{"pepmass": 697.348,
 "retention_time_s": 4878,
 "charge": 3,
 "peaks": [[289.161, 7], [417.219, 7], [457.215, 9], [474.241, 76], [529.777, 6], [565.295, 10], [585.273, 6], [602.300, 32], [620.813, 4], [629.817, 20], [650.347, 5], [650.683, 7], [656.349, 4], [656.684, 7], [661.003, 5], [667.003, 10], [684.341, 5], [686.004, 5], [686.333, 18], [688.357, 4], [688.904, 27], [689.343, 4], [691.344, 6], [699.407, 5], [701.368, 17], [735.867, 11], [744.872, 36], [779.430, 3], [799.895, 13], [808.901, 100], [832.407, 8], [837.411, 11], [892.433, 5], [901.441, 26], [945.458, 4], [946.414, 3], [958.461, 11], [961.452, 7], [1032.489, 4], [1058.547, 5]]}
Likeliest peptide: TRTSQEELLAEMVQGQNR - 0.99
Modified residues: none
Formula: C84H144N28O32S
Calculated monoisotopic mass: 2089.0222 Da
Matched intensity: 84%
Bonds covered: 10 of 17
Taxon: Mus musculus
Peaks accounted for: 289.16 (y2) | 417.22 (y3) | 457.22 (y4-NH3) | 474.24 (y4) | 529.78 (b9++) | 565.30 (b10++) | 585.27 (y5-NH3) | 602.30 (y5) | 620.81 (b11-H2O++) | 629.82 (b11++) | 684.34 (y6-NH3) | 686.33 (b12-H2O++) | 691.34 (prec-H2O+++) | 701.37 (y6) | 735.87 (b13-H2O++) | 744.87 (b13++) | 799.90 (b14-H2O++) | 808.90 (b14++) | 832.41 (y7) | 837.41 (b15++) | 892.43 (b16-H2O++) | 901.44 (b16++) | 945.46 (b8) | 958.46 (b17++) | 961.45 (y8) | 1032.49 (y9) | 1058.55 (b9)

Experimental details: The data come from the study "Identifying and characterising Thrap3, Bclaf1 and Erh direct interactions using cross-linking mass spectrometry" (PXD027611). The sample was obtained from Mus musculus. Sample details: strain: mouse embryonic stem cells; material: nuclear extract; treatment: DSSO cross-linking; extract: anti-ARID1A immunoprecipitation, high-pH reversed-phase fractionated. The digest was prepared with trypsin. The mass spectrometer used was Orbitrap Fusion Lumos, with CID as the fragmentation method.